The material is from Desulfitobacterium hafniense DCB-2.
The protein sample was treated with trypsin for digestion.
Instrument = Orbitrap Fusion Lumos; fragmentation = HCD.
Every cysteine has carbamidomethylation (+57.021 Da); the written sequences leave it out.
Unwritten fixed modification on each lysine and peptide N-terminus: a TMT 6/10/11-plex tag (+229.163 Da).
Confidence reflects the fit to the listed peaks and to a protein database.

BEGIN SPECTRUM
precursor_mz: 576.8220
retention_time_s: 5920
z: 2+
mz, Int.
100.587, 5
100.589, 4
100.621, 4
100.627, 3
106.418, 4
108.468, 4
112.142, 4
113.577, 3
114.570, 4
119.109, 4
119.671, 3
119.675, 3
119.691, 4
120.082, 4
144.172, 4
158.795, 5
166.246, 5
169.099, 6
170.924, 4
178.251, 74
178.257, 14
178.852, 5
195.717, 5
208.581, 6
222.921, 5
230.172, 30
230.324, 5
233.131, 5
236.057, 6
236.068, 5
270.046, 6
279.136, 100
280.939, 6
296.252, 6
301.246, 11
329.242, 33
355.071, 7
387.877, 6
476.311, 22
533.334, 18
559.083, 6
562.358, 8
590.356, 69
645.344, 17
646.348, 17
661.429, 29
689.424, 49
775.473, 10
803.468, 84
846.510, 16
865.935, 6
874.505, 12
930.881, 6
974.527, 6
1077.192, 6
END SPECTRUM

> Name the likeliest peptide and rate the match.
VFGGVNAPY
Match probability: 99%

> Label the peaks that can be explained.
* 279.136 = y_2
* 803.468 = b_6
* 590.356 = b_4
* 689.424 = b_5
* 329.242 = b_1
* 230.172 = tag ion
* 661.429 = a_5
* 476.311 = b_2
* 533.334 = b_3
* 846.510 = a_7
* 874.505 = b_7
* 301.246 = a_1
* 775.473 = a_6
* 562.358 = a_4
* 169.099 = internal-AP
* 120.082 = F immonium

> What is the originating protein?
LL-diaminopimelate aminotransferase (dapL, Q18T09), residues 340 to 348.